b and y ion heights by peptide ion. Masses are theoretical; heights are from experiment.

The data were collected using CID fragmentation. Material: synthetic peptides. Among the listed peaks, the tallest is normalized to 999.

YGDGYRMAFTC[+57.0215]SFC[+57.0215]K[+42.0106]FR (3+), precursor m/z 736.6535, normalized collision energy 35
652.324(999) = y(4)+
886.424(679) = y(6)+
799.392(460) = y(5)+
1017.421(390) = b(16)++
492.293(340) = y(3)+
647.789(340) = y(9)++
1046.455(340) = y(7)+
1061.451(320) = b(9)+
936.921(280) = y(14)++
574.255(270) = y(8)++
914.383(270) = b(8)+
994.434(270) = y(15)++
1022.945(260) = y(16)++
705.284(250) = b(12)++
661.768(230) = b(11)++
826.878(200) = y(12)++
523.731(180) = y(7)++
1162.499(180) = b(10)+
322.187(170) = y(2)+
531.229(150) = b(9)++
581.753(130) = b(10)++
1147.502(130) = y(8)+
443.716(120) = y(6)++
943.887(120) = b(15)++
712.305(110) = b(6)+
778.818(110) = b(13)++
400.200(100) = y(5)++
683.308(100) = y(10)++
858.834(100) = b(14)++
336.119(70) = b(3)+
843.345(70) = b(7)+
556.204(60) = b(5)+
457.695(50) = b(8)++
326.665(40) = y(4)++
908.410(40) = y(13)++
1322.529(40) = b(11)+
1409.561(40) = b(12)+
1294.571(30) = y(9)+
221.092(20) = b(2)+
356.656(20) = b(6)++
393.140(20) = b(4)+
748.828(20) = y(11)++
1556.630(20) = b(13)+
246.650(10) = y(3)++
422.176(10) = b(7)++

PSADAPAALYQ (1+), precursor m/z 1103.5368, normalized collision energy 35
957.468(999) = b(10)+
662.351(639) = y(6)+
794.404(589) = b(9)+
733.388(350) = y(7)+
681.320(250) = b(8)+
610.283(130) = b(7)+
539.246(110) = b(6)+
371.156(70) = b(4)+
919.452(60) = y(9)+
442.193(50) = b(5)+
423.224(20) = y(3)+
494.261(20) = y(4)+
565.298(20) = y(5)+
848.415(10) = y(8)+

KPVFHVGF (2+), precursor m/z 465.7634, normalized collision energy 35
802.425(999) = y(7)+
609.351(939) = b(5)+
383.224(679) = b(7)++
401.716(500) = y(7)++
354.713(440) = b(6)++
223.108(330) = y(2)+
708.419(330) = b(6)+
322.176(270) = y(3)+
305.179(260) = b(5)++
606.303(210) = y(5)+
166.086(200) = y(1)+
705.372(160) = y(6)+
459.235(110) = y(4)+
325.223(100) = b(3)+
226.155(80) = b(2)+
472.292(80) = b(4)+
765.441(60) = b(7)+
353.190(20) = y(6)++

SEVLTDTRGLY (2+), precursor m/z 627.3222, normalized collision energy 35
1037.563(999) = y(9)+
645.309(594) = b(6)+
536.785(567) = b(10)++
1072.563(432) = b(10)+
217.082(378) = b(2)+
609.336(378) = y(5)+
519.285(297) = y(9)++
429.234(189) = b(4)+
825.410(108) = y(7)+
182.081(81) = y(1)+
316.150(81) = b(3)+
938.494(81) = y(8)+
480.243(54) = b(9)++
724.362(54) = y(6)+
902.458(54) = b(8)+
959.479(54) = b(9)+

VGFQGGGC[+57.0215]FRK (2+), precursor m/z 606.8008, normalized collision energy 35
781.377(999) = y(7)+
557.267(659) = y(10)++
528.756(390) = y(9)++
724.356(240) = y(6)+
909.436(190) = y(8)+
910.388(110) = b(9)+
667.334(100) = y(5)+
533.748(90) = b(10)++
432.224(80) = b(4)+
1066.489(80) = b(10)+
304.166(70) = b(3)+
763.319(70) = b(8)+
450.282(60) = y(3)+
303.214(50) = y(2)+
391.192(30) = y(7)++
334.171(20) = y(5)++
489.246(20) = b(5)+
546.267(20) = b(6)+
1056.504(20) = y(9)+
1113.526(10) = y(10)+

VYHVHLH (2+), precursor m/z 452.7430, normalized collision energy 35
321.677(999) = y(5)++
642.347(400) = y(5)+
403.209(320) = y(6)++
505.288(290) = y(4)+
400.198(270) = b(3)+
749.409(270) = b(6)+
156.077(190) = y(1)+
406.220(140) = y(3)+
499.266(110) = b(4)+
263.139(80) = b(2)+
636.325(80) = b(5)+
269.161(70) = y(2)+
375.208(20) = b(6)++
805.410(20) = y(6)+

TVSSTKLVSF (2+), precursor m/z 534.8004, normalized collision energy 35
868.477(999) = y(8)+
816.483(420) = b(8)+
253.118(290) = y(2)+
201.123(270) = b(2)+
903.515(250) = b(9)+
452.261(240) = b(9)++
166.086(140) = y(1)+
717.414(60) = b(7)+
781.445(60) = y(7)+
434.742(50) = y(8)++
352.187(40) = y(3)+
593.366(40) = y(5)+
694.413(40) = y(6)+
288.155(30) = b(3)+
476.235(30) = b(5)+
604.330(30) = b(6)+
408.745(20) = b(8)++
465.271(20) = y(4)+
375.187(10) = b(4)+
391.226(10) = y(7)++
484.277(10) = y(9)++

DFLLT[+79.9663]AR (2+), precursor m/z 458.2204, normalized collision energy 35
540.254(999) = y(4)+
653.338(969) = y(5)+
263.103(739) = b(2)+
376.187(599) = b(3)+
427.170(410) = y(3)+
489.271(160) = b(4)+
327.173(150) = y(5)++
246.156(120) = y(2)+
400.707(110) = y(6)++
175.119(80) = y(1)+
670.285(60) = b(5)+
270.631(30) = y(4)++
741.322(30) = b(6)+

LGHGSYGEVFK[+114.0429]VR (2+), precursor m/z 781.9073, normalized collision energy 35
696.855(999) = y(11)++
725.365(420) = y(12)++
948.526(330) = y(7)+
1255.643(300) = y(10)+
663.394(230) = y(4)+
762.462(220) = y(5)+
1198.621(210) = y(9)+
516.325(170) = y(3)+
615.289(170) = b(6)+
1111.589(170) = y(8)+
801.353(130) = b(8)+
900.421(130) = b(9)+
672.310(100) = b(7)+
1388.696(100) = b(12)+
308.172(80) = b(3)+
1047.489(80) = b(10)+
365.193(70) = b(4)+
452.225(70) = b(5)+
891.505(70) = y(6)+
628.325(60) = y(10)++
1289.627(60) = b(11)+
274.187(50) = y(2)+
599.814(40) = y(9)++
645.317(40) = b(11)++
694.852(40) = b(12)++
556.298(30) = y(8)++
336.659(20) = b(7)++
474.767(20) = y(7)++
524.248(20) = b(10)++
446.256(10) = y(6)++

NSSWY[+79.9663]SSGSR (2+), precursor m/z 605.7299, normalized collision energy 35
736.266(999) = y(6)+
922.345(939) = y(7)+
1009.378(859) = y(8)+
505.192(829) = y(8)++
493.237(579) = y(5)+
548.708(370) = y(9)++
461.676(280) = y(7)++
202.082(260) = b(2)+
718.223(210) = b(5)+
319.172(150) = y(3)+
406.204(150) = y(4)+
262.151(60) = y(2)+
475.194(60) = b(4)+
289.114(50) = b(3)+
892.287(40) = b(7)+
805.255(30) = b(6)+
949.309(30) = b(8)+
1036.341(30) = b(9)+
175.119(10) = y(1)+

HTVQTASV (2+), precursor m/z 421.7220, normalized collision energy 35
638.326(999) = b(6)+
725.358(729) = b(7)+
205.118(649) = y(2)+
363.182(280) = b(7)++
466.241(160) = b(4)+
377.203(130) = y(4)+
567.289(90) = b(5)+
276.155(60) = y(3)+
239.114(30) = b(2)+
319.666(30) = b(6)++
338.182(30) = b(3)+
505.262(20) = y(5)+
604.330(20) = y(6)+

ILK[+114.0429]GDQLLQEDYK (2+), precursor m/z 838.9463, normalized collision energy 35
725.862(999) = y(11)++
1208.579(929) = y(10)+
782.404(559) = y(12)++
469.313(539) = b(3)+
682.304(350) = y(5)+
795.388(340) = y(6)+
310.176(270) = y(2)+
995.588(260) = b(8)+
554.246(240) = y(4)+
1367.717(220) = b(11)+
769.420(180) = b(6)+
908.472(180) = y(7)+
1036.531(180) = y(8)+
882.504(160) = b(7)+
1123.647(160) = b(9)+
425.203(120) = y(3)+
641.362(120) = b(5)+
1151.558(120) = y(9)+
1252.690(80) = b(10)+
1450.717(80) = y(11)+
526.335(60) = b(4)+
1530.780(50) = b(12)+
684.362(30) = b(11)++
765.894(30) = b(12)++

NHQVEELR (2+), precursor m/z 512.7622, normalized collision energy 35
773.415(999) = y(6)+
252.109(708) = b(2)+
645.357(624) = y(5)+
455.741(541) = y(7)++
546.288(250) = y(4)+
288.203(166) = y(2)+
380.168(166) = b(3)+
479.236(125) = b(4)+
737.321(125) = b(6)+
417.246(83) = y(3)+
608.279(42) = b(5)+
850.405(42) = b(7)+

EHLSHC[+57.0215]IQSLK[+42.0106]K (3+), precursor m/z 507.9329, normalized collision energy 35
628.345(999) = y(10)++
571.803(679) = y(9)++
645.393(410) = y(5)+
517.334(350) = y(4)+
430.302(280) = y(3)+
459.758(230) = y(7)++
528.287(180) = y(8)++
439.203(130) = b(7)++
758.477(110) = y(6)+
688.343(100) = b(11)++
380.193(90) = b(3)+
267.109(80) = b(2)+
382.661(80) = b(6)++
317.218(60) = y(2)+
918.508(60) = y(7)+
604.284(50) = b(5)+
546.748(30) = b(9)++
147.113(20) = y(1)+
302.646(20) = b(5)++
323.200(20) = y(5)++
603.290(20) = b(10)++
696.874(20) = y(11)++
764.314(20) = b(6)+
1205.573(20) = b(10)+
467.225(10) = b(4)+